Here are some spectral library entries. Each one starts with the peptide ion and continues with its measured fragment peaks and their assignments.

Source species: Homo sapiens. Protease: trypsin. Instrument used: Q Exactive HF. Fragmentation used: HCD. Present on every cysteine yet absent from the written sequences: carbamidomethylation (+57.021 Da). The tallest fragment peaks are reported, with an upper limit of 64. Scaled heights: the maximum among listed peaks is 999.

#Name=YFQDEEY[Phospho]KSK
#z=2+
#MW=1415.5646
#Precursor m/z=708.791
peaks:
112.051, 251;
112.087, 47;
119.049, 43;
120.081, 272 <immonium F>;
129.103, 241 <y1-H2O>;
130.087, 64 <y1-NH3>;
134.717, 48;
136.062, 443;
136.076, 514 <immonium Y>;
147.113, 142 <y1>;
152.057, 95;
175.119, 58;
180.085, 40;
201.099, 46;
202.108, 218;
213.097, 112;
216.135, 51 <y2-H2O>;
226.082, 42;
234.145, 112 <y2>;
244.093, 53 <int(QD)>;
283.144, 999 <a2>;
302.862, 90;
311.139, 280 <b2>;
330.060, 49;
362.240, 73 <y3>;
372.132, 47 <int(Y[Phospho]K)>;
427.033, 56;
428.037, 113;
433.490, 42;
439.198, 94 <b3>;
485.151, 55;
508.005, 84;
535.714, 61;
544.719, 256 <y8-H2O++>;
545.211, 620 <y8-NH3++>;
553.724, 146 <y8++>;
575.274, 86;
592.765, 41;
600.457, 46;
605.269, 221 <y4>;
609.741, 193;
611.359, 104;
618.253, 49 <y9-H2O++>;
627.258, 401 <y9++>;
633.740, 90;
660.328, 54;
683.462, 41;
699.785, 121 <parent-H2O++>;
700.278, 131 <parent-NH3++>;
734.314, 132 <y5>;
825.340, 57;
845.342, 102 <y6-H2O>;
863.356, 143 <y6>;
899.102, 41;
960.374, 77 <y7-H2O>;
978.382, 454 <y7>;
1000.176, 44;
1070.416, 40;
1071.403, 87;
1088.432, 157 <y8-H2O>;
1089.414, 460 <y8-NH3>;
1106.444, 94 <y8>;
1209.086, 47;
1233.222, 128
P(correct): 0.99